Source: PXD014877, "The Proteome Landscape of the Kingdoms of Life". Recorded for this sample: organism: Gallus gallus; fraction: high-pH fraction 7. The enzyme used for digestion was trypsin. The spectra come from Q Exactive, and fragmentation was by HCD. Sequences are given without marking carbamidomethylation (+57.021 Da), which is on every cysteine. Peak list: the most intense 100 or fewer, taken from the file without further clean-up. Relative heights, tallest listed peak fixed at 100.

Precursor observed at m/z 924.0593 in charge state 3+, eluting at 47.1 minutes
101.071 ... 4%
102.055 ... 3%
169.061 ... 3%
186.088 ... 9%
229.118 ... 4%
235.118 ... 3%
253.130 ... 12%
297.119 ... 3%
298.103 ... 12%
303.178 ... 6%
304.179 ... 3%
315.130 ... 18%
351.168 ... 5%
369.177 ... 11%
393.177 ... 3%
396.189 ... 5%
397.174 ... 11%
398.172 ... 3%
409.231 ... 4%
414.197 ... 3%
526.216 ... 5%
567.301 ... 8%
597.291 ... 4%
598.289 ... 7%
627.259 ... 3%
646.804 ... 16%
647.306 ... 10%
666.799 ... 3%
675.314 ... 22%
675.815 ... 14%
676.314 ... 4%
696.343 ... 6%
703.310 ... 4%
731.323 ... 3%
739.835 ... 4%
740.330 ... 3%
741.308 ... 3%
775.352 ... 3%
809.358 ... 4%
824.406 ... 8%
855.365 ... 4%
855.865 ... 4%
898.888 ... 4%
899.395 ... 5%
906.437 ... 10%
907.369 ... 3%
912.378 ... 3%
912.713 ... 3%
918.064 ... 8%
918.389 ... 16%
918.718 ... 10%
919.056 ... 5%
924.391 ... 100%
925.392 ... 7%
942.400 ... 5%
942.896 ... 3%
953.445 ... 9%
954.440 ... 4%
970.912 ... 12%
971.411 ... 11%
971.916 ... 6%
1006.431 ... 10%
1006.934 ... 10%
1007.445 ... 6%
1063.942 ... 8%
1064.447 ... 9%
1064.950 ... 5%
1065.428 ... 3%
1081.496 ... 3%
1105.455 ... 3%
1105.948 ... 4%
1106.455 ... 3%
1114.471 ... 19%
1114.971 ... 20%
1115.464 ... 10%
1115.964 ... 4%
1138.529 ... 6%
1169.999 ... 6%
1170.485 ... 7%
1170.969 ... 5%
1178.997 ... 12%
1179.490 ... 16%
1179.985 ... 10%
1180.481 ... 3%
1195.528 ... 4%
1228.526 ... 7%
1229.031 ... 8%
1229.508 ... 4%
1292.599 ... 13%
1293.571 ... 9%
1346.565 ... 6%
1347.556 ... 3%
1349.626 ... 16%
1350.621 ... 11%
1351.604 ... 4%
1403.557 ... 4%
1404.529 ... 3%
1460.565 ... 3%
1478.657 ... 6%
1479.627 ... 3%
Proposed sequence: QGEVETDAGSSCAEGPGGQEQESARPH
Match confidence: 99%
Modifications: only the fixed ones
Elemental formula: C108H168N36O48S
Precursor error: +1.0 ppm
Bonds covered: 22 of 26
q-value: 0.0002
Protein's organism: Gallus gallus
Residues whose order the peaks leave open: Q1-G2, P16-G17, S23-A24, P26-H27
Peaks accounted for:
y13^2	675.314
y22^2 13C	1114.971
y22^2	1114.471
b3	315.130
y23^2 13C	1179.490
y12^2	646.804
y13	1349.626
precursor-NH3^3	918.389
y13^2 13C	675.815
y12	1292.599
y2	253.130
y19^2	970.912
y23^2	1178.997
b3-NH3	298.103
y13 13C	1350.621
y19^2 13C	971.411
b4-NH3	397.174
y12^2 13C	647.306
y22^2 13C2	1115.464
y20^2	1006.431
y20^2 13C	1006.934
precursor-NH3^3 13C	918.718
y23^2 13C2	1179.985
y21^2 13C	1064.447
b2	186.088
y8	953.445
precursor-H2O^3	918.064
y24^2 13C	1229.031
y5	567.301
y7	824.406
y21^2	1063.942
y24^2	1228.526
y23-NH3^2	1170.485
y10	1138.529
y19^2 13C2	971.916
y14	1478.657
y23-H2O^2	1169.999
y6	696.343
y20^2 13C2	1007.445
y18^2	942.400
precursor-NH3^3 13C2	919.056
y17^2 13C	899.395
b4-H2O	396.189
b5-NH3	526.216
y21^2 13C2	1064.950
b14-H2O	1403.557
y17^2	898.888
y16^2	855.365
y13^2 13C2	676.314
int EV	229.118
y8 13C	954.440
y14^2	739.835
y22-H2O^2 13C	1105.948
a1	101.071
y3	409.231
y16^2 13C	855.865
y22^2 13C3	1115.964
b2-NH3	169.061
y22-H2O^2	1105.455
b3-H2O	297.119
y14-NH3^2	731.323
b7-H2O	741.308
b14-NH3	1404.529
y23^2 13C3	1180.481
y2-H2O	235.118
b15-H2O	1460.565
y15^2	775.352
y9	1081.496
y18^2 13C	942.896
y14^2 13C	740.330
imm E	102.055
y22-H2O^2 13C2	1106.455
b6-NH3	627.259
y13-NH3^2	666.799
b4	414.197